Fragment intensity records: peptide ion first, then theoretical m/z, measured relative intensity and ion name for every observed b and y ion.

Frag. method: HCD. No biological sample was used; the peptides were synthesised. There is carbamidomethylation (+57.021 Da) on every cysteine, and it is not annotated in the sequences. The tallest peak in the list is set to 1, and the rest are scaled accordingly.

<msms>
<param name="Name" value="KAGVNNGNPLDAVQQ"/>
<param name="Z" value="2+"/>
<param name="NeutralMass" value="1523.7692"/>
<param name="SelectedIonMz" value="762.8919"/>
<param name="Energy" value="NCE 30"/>
<mass_to_charge>755.379 1250.649 275.135 1151.580 147.076 540.775 1080.543 965.516 576.294 426.720 770.404 374.203 1378.707 356.229 470.272 584.315 378.193 641.337 257.161 200.139</mass_to_charge>
<ab>1.00 0.67 0.65 0.63 0.53 0.45 0.31 0.28 0.21 0.16 0.16 0.12 0.12 0.10 0.09 0.08 0.08 0.07 0.04 0.04</ab>
<label>"b8" "b13" "y2" "b12" "y1" "b11++" "b11" "b10" "b12++" "b9++" "y7" "y3" "b14" "b4" "b5" "b6" "b8++" "b7" "b3" "b2"</label>
</msms>

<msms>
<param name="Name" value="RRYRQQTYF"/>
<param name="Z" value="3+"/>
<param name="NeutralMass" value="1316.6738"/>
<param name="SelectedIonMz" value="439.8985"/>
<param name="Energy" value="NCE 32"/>
<mass_to_charge>166.086 380.720 576.805 329.150 495.273 444.749 157.108</mass_to_charge>
<ab>1.00 0.44 0.28 0.19 0.15 0.09 0.07</ab>
<label>"y1" "b5++" "b8++" "y2" "b7++" "b6++" "b2++"</label>
</msms>

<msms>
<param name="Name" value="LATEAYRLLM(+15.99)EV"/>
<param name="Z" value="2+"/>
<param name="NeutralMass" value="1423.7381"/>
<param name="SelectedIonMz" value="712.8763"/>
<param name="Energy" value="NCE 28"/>
<mass_to_charge>394.164 1031.588 1010.534 185.128 939.497 1240.624 1178.624 776.433 1139.577 589.816 286.176 918.504 805.420 654.337 247.129 620.816 507.248 415.219 1311.661 486.256 620.332 1307.666 118.086 649.319 516.298 459.756 656.334 403.214 570.292</mass_to_charge>
<ab>1.00 0.91 0.90 0.90 0.76 0.65 0.51 0.45 0.43 0.40 0.38 0.37 0.36 0.28 0.26 0.23 0.19 0.19 0.16 0.16 0.12 0.07 0.07 0.06 0.06 0.05 0.03 0.02 0.02</ab>
<label>"y3" "b9" "y8" "b2" "y7" "y10" "b10" "y6" "y9" "b10++" "b3" "b8" "b7" "b11++" "y2" "y10++" "y4" "b4" "y11" "b5" "y5" "b11" "y1" "b6" "b9++" "b8++" "y11++" "b7++" "y9++"</label>
</msms>

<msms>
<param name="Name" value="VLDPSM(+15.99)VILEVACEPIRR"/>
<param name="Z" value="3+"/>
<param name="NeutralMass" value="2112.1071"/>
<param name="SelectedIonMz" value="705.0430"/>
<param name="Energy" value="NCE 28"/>
<mass_to_charge>950.985 893.471 213.160 844.945 727.911 678.377 328.187 1007.527 801.429 621.835 175.119 565.293 271.182</mass_to_charge>
<ab>1.00 0.96 0.17 0.15 0.12 0.11 0.11 0.09 0.07 0.06 0.04 0.02 0.01</ab>
<label>"y16++" "y15++" "b2" "y14++" "y12++" "y11++" "b3" "y17++" "y13++" "y10++" "y1" "y9++" "y4++"</label>
</msms>

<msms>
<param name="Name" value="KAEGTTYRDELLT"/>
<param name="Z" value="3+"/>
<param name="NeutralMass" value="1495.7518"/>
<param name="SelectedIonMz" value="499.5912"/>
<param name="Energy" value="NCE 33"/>
<mass_to_charge>120.066 576.270 632.812 511.749 689.354 233.150 200.139 454.235 329.182 1151.533 1264.617 487.251 590.303 909.468 244.129 907.463</mass_to_charge>
<ab>1.00 0.59 0.53 0.19 0.12 0.09 0.08 0.05 0.04 0.03 0.02 0.02 0.01 0.01 0.01 0.01</ab>
<label>"y1" "b10++" "b11++" "b9++" "b12++" "y2" "b2" "b8++" "b3" "b10" "b11" "b5" "y5" "y7" "b5++" "b8"</label>
</msms>

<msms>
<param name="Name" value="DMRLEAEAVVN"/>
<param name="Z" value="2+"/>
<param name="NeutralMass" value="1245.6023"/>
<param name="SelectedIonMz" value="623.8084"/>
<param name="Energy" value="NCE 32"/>
<mass_to_charge>133.061 916.419 1015.488 232.129 845.382 458.713 1114.556 716.340 423.195 645.302 566.295</mass_to_charge>
<ab>1.00 0.83 0.81 0.42 0.26 0.19 0.17 0.07 0.07 0.07 0.03</ab>
<label>"y1" "b8" "b9" "y2" "b7" "b8++" "b10" "b6" "b7++" "b5" "y10++"</label>
</msms>

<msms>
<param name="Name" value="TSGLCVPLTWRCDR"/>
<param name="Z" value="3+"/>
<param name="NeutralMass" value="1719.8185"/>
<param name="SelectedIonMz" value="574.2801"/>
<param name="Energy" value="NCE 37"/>
<mass_to_charge>552.274 681.824 766.877 601.809 175.119 738.366 189.087 810.393 246.108 1103.542 450.177 447.206 359.193 503.748</mass_to_charge>
<ab>1.00 0.93 0.59 0.33 0.31 0.17 0.16 0.15 0.11 0.07 0.04 0.04 0.01 0.01</ab>
<label>"y8++" "y10++" "y12++" "y9++" "y1" "y11++" "b2" "y13++" "b3" "y8" "y3" "y6++" "b4" "y7++"</label>
</msms>

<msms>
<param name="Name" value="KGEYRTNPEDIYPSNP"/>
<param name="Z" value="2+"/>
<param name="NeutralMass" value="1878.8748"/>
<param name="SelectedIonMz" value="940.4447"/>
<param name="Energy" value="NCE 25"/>
<mass_to_charge>414.198 882.913 1466.691 733.849 577.262 1190.544 1303.628 825.892 230.114 690.346 782.376 652.318 849.421 783.365 317.146 315.166 116.071</mass_to_charge>
<ab>1.00 0.70 0.51 0.22 0.21 0.18 0.16 0.12 0.09 0.09 0.08 0.07 0.07 0.06 0.04 0.04 0.03</ab>
<label>"y4" "b15++" "b12" "b12++" "y5" "b10" "b11" "b14++" "y2" "y6" "b13++" "b11++" "b7" "y13++" "y3" "b3" "y1"</label>
</msms>

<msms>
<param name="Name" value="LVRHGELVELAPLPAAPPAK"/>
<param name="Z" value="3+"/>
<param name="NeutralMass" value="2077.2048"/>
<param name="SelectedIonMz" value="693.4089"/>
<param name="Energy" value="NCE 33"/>
<mass_to_charge>517.293 412.255 651.382 861.519 403.238 573.835 452.772 326.195 1033.579 805.468 692.384 1217.700 346.696 609.354 932.556 483.293 904.536 147.113 315.203 1146.663 764.466 213.160 1045.641 554.330 369.261 431.263 242.150 657.880 1174.683 382.737</mass_to_charge>
<ab>1.00 0.79 0.55 0.50 0.39 0.34 0.26 0.24 0.23 0.16 0.16 0.15 0.14 0.12 0.11 0.10 0.09 0.06 0.05 0.05 0.04 0.04 0.04 0.03 0.02 0.02 0.02 0.02 0.02 0.01</ab>
<label>"b9++" "y4" "y7" "y9" "b7++" "b10++" "b8++" "y7++" "b9" "b7" "b6" "b11" "b6++" "b11++" "y10" "y5" "b8" "y1" "y3" "b10" "y8" "b2" "y11" "y6" "b3" "y9++" "y5++" "b12++" "y12" "y8++"</label>
</msms>

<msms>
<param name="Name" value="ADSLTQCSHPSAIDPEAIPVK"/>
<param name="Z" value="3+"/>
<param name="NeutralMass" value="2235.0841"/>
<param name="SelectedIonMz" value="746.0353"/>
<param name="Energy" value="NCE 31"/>
<mass_to_charge>343.234 925.459 753.451 274.103 187.071 810.906 1236.683 147.113 874.935 1097.468 1025.517 982.001 377.229 456.318 387.187 618.845 488.235 527.355 687.375 246.181 1139.631 981.562 549.238 730.891</mass_to_charge>
<ab>1.00 0.52 0.42 0.40 0.34 0.23 0.21 0.17 0.11 0.11 0.10 0.07 0.07 0.06 0.06 0.05 0.05 0.05 0.04 0.04 0.04 0.03 0.02 0.02</ab>
<label>"y3" "y17++" "y7" "b3" "b2" "y15++" "y12" "y1" "y16++" "b10" "y19++" "y18++" "y7++" "y4" "b4" "y12++" "b5" "y5" "y13++" "y2" "y11" "y9" "b10++" "y14++"</label>
</msms>

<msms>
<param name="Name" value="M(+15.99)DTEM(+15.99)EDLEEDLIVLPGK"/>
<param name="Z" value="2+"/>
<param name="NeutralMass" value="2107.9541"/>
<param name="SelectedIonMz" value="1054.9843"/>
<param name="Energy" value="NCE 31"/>
<mass_to_charge>301.187 414.271 263.070 204.134 513.340 147.113 1340.731 493.160 1370.461 1126.391 626.424 1225.704 640.195 983.577 1695.698</mass_to_charge>
<ab>1.00 0.31 0.17 0.11 0.07 0.06 0.06 0.06 0.06 0.06 0.06 0.05 0.05 0.04 0.04</ab>
<label>"y3" "y4" "b2" "y2" "y5" "y1" "y12" "b4" "b11" "b9" "y6" "y11" "b5" "y9" "b14"</label>
</msms>

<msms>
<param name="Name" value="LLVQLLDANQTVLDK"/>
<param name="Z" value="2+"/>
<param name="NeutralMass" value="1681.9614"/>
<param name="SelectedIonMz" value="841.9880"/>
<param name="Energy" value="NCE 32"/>
<mass_to_charge>227.175 1003.505 1116.589 888.479 1229.674 375.224 817.441 454.302 326.244 262.140 575.340 567.386 1357.732 147.113 1456.801 703.398</mass_to_charge>
<ab>1.00 0.72 0.66 0.53 0.43 0.27 0.27 0.24 0.22 0.18 0.18 0.17 0.13 0.13 0.12 0.11</ab>
<label>"b2" "y9" "y10" "y8" "y11" "y3" "y7" "b4" "b3" "y2" "y5" "b5" "y12" "y1" "y13" "y6"</label>
</msms>

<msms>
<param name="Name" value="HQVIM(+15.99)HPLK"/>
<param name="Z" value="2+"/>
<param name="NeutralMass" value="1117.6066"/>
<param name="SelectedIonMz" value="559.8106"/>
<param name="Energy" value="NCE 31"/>
<mass_to_charge>853.496 266.125 357.250 147.113 981.555 762.372 486.758 754.428 625.313 381.689 365.193</mass_to_charge>
<ab>1.00 0.99 0.83 0.54 0.47 0.39 0.23 0.21 0.17 0.15 0.12</ab>
<label>"y7" "b2" "y3" "y1" "y8" "b6" "b8++" "y6" "b5" "b6++" "b3"</label>
</msms>

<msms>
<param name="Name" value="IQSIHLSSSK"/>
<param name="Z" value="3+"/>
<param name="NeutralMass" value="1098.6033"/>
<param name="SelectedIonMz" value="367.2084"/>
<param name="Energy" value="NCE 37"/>
<mass_to_charge>408.209 234.145 147.113 521.293 329.680 321.177 658.352 290.166 242.150 329.182 386.222 579.325 771.436 858.468 429.738</mass_to_charge>
<ab>1.00 0.66 0.64 0.59 0.55 0.52 0.27 0.23 0.12 0.11 0.03 0.03 0.03 0.02 0.01</ab>
<label>"y4" "y2" "y1" "y5" "y6++" "y3" "y6" "b5++" "b2" "b3" "y7++" "b5" "y7" "y8" "y8++"</label>
</msms>